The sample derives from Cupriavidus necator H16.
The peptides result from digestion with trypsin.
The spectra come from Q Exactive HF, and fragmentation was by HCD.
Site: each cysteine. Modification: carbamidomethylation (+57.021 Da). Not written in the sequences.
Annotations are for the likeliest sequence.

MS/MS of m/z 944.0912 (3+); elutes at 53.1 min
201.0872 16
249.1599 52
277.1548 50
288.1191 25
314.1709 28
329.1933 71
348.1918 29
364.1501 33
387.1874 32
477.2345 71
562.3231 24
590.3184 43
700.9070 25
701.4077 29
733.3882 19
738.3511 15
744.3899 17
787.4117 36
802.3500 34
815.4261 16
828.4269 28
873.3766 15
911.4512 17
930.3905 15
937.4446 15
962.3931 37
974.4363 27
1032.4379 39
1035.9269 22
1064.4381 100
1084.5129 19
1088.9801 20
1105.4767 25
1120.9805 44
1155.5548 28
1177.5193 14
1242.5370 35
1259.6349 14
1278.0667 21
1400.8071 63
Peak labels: int AE = 201.0872, a(2) = 249.1599, b(2) = 277.1548, int AEL = 314.1709, y(3) = 329.1933, b(3) = 348.1918, int YAE = 364.1501, b(4) = 477.2345, a(5) = 562.3231, b(5) = 590.3184, y(7)-CH4SO = 738.3511, y(7) = 802.3500, y(18)-CH4SO 2+ = 930.3905, y(18) 2+ = 962.3931, y(9) = 974.4363, y(20)-CH4SO 2+ = 1032.4379, y(19) 2+ = 1035.9269, y(20) 2+ = 1064.4381, y(21)-CH4SO 2+ = 1088.9801, y(10) = 1105.4767, y(21) 2+ = 1120.9805, y(22) 2+ = 1177.5193, y(11) = 1242.5370
What it could be: {"IYAELIGFGMSGDAYHMTAPNM(+15.99)DGPR": "firm"}
Modified residues: oxidation on M22; Chemical formula: C123H184N32O39S3; Error: -1.5 ppm; Matched intensity: 67%; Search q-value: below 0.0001; Taxon: Cupriavidus necator
Further peaks fit a co-eluting peptide: VTLM(+15.99)SAIAFGM(+15.99)PVQFDK, 2+, precursor 943.97. Ions: y(6) = 733.3882, y(8) = 937.4446, y(9) = 1084.5129, y(10) = 1155.5548